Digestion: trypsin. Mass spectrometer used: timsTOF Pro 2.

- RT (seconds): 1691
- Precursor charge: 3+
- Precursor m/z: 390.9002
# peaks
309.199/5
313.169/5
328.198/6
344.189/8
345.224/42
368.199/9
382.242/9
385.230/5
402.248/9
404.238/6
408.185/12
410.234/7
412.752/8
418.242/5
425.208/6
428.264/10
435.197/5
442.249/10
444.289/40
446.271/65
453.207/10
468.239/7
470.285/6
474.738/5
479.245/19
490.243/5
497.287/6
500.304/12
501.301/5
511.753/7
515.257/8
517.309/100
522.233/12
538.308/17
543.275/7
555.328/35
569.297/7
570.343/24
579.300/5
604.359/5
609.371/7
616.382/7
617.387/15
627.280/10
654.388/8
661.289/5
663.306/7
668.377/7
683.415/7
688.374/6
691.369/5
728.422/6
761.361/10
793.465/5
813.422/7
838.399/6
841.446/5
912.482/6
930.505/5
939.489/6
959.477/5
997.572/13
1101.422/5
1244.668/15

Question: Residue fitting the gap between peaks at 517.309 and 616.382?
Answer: Gap 99.073: valine (V), residue mass 99.068.

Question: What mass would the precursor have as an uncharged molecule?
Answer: Computed: 1169.679 Da. Method: (m/z − 1.00728) × 3.

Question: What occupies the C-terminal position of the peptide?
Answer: Arginine [R].

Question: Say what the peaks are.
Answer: 328.198 [y3-17], 345.224 [y3], 385.230 [precursor-17(3+)], 410.234 [b4-17], 428.264 [y4-18], 442.249 [b9(2+)], 446.271 [y4], 517.309 [y5], 538.308 [b5-17], 555.328 [b5], 616.382 [y6], 654.388 [b6], 841.446 [y8-17], 912.482 [y9-17]

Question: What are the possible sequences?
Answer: LKANQVATGIR, 99%

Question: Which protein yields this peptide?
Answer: Scinderin (SCIN, Q9Y6U3), residues 188 to 198.